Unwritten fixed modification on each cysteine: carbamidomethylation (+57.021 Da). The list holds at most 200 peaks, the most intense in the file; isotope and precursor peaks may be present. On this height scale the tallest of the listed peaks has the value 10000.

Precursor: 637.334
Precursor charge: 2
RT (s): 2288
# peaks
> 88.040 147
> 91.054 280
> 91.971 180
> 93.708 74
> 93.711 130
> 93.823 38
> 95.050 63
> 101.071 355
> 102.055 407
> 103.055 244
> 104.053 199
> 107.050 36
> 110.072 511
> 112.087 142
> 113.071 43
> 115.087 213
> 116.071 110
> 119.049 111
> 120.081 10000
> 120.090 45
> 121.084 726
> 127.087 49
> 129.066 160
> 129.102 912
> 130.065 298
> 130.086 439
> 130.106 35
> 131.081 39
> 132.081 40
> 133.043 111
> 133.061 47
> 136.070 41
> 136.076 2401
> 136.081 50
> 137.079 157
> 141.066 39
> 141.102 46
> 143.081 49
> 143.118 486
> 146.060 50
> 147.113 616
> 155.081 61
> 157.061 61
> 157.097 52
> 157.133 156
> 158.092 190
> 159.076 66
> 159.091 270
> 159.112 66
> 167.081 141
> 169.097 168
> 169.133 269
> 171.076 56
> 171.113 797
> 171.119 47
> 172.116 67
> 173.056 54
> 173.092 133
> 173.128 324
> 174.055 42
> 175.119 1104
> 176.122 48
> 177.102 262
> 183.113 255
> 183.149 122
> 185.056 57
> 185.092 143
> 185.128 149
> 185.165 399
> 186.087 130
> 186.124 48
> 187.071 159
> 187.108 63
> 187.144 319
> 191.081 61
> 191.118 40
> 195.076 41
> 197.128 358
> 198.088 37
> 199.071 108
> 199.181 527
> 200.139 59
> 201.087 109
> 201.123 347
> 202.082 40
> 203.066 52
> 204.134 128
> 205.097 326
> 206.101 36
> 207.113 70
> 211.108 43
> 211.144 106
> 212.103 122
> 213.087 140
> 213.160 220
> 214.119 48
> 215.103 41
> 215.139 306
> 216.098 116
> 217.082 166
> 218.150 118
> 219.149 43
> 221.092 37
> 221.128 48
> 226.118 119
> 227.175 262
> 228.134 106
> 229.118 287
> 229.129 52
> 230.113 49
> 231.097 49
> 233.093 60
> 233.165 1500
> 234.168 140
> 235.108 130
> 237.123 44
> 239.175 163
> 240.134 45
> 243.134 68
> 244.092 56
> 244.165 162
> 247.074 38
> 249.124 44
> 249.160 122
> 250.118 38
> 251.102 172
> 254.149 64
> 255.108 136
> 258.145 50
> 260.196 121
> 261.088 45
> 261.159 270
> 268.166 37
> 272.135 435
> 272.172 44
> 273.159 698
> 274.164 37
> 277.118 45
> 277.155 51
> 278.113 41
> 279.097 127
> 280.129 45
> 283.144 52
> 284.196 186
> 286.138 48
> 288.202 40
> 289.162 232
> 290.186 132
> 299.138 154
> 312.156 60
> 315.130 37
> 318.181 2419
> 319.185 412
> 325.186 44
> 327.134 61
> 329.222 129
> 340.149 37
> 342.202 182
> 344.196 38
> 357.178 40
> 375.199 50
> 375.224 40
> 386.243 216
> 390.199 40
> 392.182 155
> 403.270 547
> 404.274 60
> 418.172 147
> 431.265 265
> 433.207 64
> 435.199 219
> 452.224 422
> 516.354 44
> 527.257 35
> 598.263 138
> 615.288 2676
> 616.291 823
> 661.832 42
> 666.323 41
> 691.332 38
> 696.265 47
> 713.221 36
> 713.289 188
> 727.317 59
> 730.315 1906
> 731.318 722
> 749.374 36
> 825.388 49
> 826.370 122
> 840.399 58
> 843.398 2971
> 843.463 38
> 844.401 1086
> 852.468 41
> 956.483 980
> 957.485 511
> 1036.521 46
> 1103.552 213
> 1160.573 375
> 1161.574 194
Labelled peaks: y1 (175.119); y2 (289.162); y3 (452.224); y4 (615.288); y5 (730.315); y6 (843.398); y7 (956.483); y8 (1103.552); y9 (1160.573); b2 (171.113); b3 (318.181); b4 (431.265); y1-NH3 (158.092); y2-NH3 (272.135); y3-NH3 (435.199); y4-NH3 (598.263); y5-NH3 (713.289); y6-H2O (825.388); y6-NH3 (826.370); a2 (143.118); a3 (290.186); a4 (403.270); int GF-CO (177.102); int IL-CO (199.181); int LD-CO (201.123); int GF (205.097); int IL (227.175); int LD (229.118); int FI-CO (233.165); int YN-CO (250.118); int DY-CO (251.102); int FI (261.159); int YN (278.113); int DY (279.097); int YY-CO (299.138); int YY (327.134); int ILD (342.202); int LDY (392.182); immonium D (88.040); immonium R-NH3 (112.087); immonium F (120.081); immonium Y (136.076); immonium F iso1 (121.084); immonium Y iso1 (137.079); b2 iso1 (172.116); y1 iso1 (176.122); int GF iso1 (206.101); int FI-CO iso1 (234.168); b3 iso1 (319.185); a4 iso1 (404.274); y4 iso1 (616.291); y5 iso1 (731.318); y6 iso1 (844.401); y7 iso1 (957.485); y9 iso1 (1161.574)
Leading candidate: LGFILDYYNR
Certainty: very strong
Chemical formula: C61H88N14O16
Backbone bonds with an ion: 9 of 9

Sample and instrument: The proteins were cleaved with trypsin. Mass spectrometer Q Exactive, fragmentation HCD.